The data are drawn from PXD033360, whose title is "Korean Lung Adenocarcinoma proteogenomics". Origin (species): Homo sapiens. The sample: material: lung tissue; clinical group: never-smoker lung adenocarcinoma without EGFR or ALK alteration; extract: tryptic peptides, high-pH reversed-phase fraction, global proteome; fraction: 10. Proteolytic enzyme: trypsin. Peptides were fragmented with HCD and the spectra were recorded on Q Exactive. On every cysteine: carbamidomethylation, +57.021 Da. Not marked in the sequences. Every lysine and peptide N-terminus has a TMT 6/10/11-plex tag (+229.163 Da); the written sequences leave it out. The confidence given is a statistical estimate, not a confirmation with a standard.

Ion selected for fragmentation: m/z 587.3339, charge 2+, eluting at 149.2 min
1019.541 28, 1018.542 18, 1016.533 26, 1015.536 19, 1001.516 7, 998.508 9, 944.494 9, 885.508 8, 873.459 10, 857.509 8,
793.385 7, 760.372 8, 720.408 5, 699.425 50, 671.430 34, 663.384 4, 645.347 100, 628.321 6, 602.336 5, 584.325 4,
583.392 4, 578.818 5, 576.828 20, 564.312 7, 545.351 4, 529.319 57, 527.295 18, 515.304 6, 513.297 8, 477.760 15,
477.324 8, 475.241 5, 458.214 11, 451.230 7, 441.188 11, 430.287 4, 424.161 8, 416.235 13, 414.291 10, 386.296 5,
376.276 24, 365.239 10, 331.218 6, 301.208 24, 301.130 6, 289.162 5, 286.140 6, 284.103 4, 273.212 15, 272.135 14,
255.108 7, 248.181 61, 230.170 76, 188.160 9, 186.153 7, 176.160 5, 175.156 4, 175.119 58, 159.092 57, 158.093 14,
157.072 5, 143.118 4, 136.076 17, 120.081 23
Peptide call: ALDGLWNR
P(correct): 99%
PTMs: only the fixed ones | Formula: C50[13C]4H85N14[15N]O14 | Calculated mass: 1172.6505 Da | Bond coverage: 6 of 7 | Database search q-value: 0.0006 | Source protein: GDH/6PGL endoplasmic bifunctional protein (H6PD, O95479) | Observed mass: 1172.653 Da | Stretches of unproven order: G4-L5
Annotated peaks: y1 at 175.12; y2 at 289.16; y3 at 475.24; y5 at 645.35; y6 at 760.37; y7 at 873.46; b1 at 301.21; b2 at 414.29; b3 at 529.32; b5 at 699.43; b6 at 885.51; y1-NH3 at 158.09; y2-NH3 at 272.14; y3-NH3 at 458.21; y5-NH3 at 628.32; a1 at 273.21; a2 at 386.30; a5 at 671.43; a6 at 857.51; p-NH3²⁺ at 578.82; int LDG at 286.14; int WN at 301.13; Imm-W at 159.09; whole tag at 230.17